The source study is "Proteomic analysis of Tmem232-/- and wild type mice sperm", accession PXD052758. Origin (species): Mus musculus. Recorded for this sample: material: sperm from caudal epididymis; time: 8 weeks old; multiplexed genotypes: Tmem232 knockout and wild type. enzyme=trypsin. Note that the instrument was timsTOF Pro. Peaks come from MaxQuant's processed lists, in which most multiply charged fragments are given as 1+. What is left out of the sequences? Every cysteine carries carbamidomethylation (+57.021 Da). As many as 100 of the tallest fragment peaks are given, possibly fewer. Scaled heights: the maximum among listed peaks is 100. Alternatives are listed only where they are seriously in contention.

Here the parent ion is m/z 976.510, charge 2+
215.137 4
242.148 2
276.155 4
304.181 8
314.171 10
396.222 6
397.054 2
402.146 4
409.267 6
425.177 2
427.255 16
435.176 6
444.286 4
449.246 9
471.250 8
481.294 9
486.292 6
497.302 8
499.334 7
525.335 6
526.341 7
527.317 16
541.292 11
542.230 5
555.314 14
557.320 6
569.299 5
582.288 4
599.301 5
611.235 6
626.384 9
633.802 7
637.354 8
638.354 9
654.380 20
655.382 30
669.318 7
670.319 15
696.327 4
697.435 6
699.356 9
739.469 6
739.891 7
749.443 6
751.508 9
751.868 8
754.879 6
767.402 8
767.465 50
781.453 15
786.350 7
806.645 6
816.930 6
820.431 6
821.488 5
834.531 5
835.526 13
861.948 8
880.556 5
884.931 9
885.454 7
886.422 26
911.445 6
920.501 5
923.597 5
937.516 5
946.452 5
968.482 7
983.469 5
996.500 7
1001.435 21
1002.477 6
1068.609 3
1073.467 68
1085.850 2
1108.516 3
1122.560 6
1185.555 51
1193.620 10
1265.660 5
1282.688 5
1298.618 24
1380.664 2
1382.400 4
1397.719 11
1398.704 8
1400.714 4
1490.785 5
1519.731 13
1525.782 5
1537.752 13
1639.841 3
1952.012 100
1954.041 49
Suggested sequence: LAELQVLLADTDAHWEK
Confidence in the match: very high, 99%
Close rivals: none in contention
Calculated monoisotopic mass: 1951.0051 Da | Intensity explained: 43% | Bond coverage: 11 of 16 | Species: Mus musculus | Order taken from the database: L1-E3, D10-D12, E16-K17
Annotated peaks:
276.155 → y2
599.301 → y4
670.319 → y5
1001.435 → y8
1185.555 → y10
1298.618 → y11
1397.719 → y12
699.356 → y12^2
1525.782 → y13
314.171 → b3
427.255 → b4
555.314 → b5
654.380 → b6
767.465 → b7
880.556 → b8
1282.688 → b12
1490.785 → b14
1380.664 → y12-NH3
754.879 → y13-NH3^2
911.445 → y16-NH3^2
637.354 → b6-NH3
749.443 → b7-H2O
1265.660 → b12-NH3
527.317 → a5
626.384 → a6
739.469 → a7
1952.012 → precursor
425.177 → internal-TDAH